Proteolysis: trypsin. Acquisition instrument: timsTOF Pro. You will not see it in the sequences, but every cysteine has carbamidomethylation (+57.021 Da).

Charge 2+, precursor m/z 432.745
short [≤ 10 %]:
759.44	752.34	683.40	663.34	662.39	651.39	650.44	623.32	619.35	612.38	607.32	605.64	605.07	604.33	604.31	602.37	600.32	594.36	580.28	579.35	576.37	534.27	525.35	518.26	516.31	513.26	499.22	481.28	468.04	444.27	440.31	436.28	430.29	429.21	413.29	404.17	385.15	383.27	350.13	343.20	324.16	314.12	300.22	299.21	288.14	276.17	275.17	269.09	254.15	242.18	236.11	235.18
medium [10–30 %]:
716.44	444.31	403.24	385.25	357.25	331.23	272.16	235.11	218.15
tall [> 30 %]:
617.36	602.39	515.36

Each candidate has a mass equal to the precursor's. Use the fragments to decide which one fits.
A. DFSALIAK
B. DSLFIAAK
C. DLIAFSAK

A, DFSALIAK.

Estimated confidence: 99%
Fragment assignments:
- y6, 602.39
- y5, 515.36
- y3, 331.23
- int SAL, 272.16
- y2, 218.15
- y4, 444.31
- b3, 350.13